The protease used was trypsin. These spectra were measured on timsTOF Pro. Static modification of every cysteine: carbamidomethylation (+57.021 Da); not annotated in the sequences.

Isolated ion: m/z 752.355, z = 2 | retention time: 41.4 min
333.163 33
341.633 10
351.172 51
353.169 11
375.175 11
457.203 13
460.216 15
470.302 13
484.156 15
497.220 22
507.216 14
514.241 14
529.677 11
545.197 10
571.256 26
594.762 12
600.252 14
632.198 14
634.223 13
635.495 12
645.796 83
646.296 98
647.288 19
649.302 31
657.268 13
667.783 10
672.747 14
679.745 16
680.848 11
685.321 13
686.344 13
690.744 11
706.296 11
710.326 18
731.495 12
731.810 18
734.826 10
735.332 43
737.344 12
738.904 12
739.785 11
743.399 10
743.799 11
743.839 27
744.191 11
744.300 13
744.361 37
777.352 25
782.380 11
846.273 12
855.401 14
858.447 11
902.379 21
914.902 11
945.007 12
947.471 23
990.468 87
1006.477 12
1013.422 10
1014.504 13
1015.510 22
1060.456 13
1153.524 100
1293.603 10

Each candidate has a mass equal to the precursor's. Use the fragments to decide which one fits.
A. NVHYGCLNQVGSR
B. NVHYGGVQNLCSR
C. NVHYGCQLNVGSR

B = NVHYGGVQNLCSR.

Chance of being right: 0.99
Identified fragments:
y5	649.302
y6	777.352
y9	990.468
y10	1153.524
y11^2	645.796
b3	351.172
b4	514.241
b5	571.256
b8	855.401
b3-18	333.163
b7-17	710.326
parent-17^2	743.839
y11^2 13C	646.296